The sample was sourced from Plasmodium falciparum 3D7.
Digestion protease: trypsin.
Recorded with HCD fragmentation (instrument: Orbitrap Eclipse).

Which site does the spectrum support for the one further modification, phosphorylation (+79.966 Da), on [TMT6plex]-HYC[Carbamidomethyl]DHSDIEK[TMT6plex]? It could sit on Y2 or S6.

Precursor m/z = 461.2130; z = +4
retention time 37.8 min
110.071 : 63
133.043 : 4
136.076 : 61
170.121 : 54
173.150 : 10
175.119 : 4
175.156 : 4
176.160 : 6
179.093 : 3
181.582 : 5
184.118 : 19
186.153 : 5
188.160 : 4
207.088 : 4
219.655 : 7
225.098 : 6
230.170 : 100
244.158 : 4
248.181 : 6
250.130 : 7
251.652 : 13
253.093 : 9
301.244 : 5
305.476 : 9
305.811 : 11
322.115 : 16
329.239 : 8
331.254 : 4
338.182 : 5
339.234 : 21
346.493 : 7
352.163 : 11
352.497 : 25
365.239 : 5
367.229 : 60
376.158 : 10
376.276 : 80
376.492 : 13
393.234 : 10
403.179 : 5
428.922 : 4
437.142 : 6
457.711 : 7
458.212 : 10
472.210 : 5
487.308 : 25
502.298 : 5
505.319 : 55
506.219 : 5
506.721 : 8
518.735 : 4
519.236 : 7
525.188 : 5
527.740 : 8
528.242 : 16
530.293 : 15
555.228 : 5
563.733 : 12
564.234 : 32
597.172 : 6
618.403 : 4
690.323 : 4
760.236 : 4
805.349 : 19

[TMT6plex]-HYC[Carbamidomethyl]DHS[Phospho]DIEK[TMT6plex], with S6 as the site. Putting the modification on S6 matches b4(2+) at 403.179, b2 at 530.293 and b4 at 805.349; putting it on Y2 does not.

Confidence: 0.99
Explained peaks:
y1	376.276
y2	505.319
y3	618.403
b1	367.229
b1(2+)	184.118
b2	530.293
b3	690.323
b4	805.349
b4(2+)	403.179
y2-18	487.308
y2-18(2+)	244.158
b6-98(2+)	506.219
b7-98(2+)	563.733
a1	339.234
a2	502.298
internal DH-28	225.098
internal DH	253.093
imm(H)	110.071
imm(C(cam))	133.043
imm(Y)	136.076
tag ion	230.170